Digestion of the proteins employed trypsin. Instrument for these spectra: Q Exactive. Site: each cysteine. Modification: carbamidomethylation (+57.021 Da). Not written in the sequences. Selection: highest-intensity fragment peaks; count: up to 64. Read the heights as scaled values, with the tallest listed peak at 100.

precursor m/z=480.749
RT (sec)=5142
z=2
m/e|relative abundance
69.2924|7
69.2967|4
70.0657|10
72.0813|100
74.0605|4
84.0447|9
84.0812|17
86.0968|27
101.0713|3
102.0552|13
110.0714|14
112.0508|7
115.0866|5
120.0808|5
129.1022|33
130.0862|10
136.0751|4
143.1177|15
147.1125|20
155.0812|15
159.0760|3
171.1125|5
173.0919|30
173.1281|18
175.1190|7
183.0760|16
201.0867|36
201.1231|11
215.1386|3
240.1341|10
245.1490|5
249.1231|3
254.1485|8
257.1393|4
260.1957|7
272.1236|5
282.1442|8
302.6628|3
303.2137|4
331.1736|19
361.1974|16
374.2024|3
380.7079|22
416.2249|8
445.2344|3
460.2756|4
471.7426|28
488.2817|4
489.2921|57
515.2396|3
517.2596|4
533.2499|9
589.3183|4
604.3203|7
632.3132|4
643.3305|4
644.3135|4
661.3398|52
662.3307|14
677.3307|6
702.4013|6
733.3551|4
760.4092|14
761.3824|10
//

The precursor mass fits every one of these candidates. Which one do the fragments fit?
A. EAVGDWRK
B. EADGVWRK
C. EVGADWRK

EAVGDWRK, labeled A. Totals of matched b and y ions: 11 for A, 7 for B and 6 for C.

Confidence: 99%
Assigned peaks:
72.0813: V immonium
84.0447: E-H2O immonium
84.0812: K-NH3 immonium
102.0552: a1
129.1022: y1-H2O
130.0862: y1-NH3
143.1177: internal-AV-CO
147.1125: y1
171.1125: internal-AV
173.0919: a2
183.0760: b2-H2O
201.0867: b2
272.1236: internal-VGD
282.1442: b3-H2O
302.6628: y4(2+)
303.2137: y2
331.1736: y5(2+)
380.7079: y6(2+)
416.2249: y7(2+)
471.7426: prec-H2O(2+)
489.2921: y3
604.3203: y4
643.3305: y5-H2O
644.3135: y5-NH3
661.3398: y5
760.4092: y6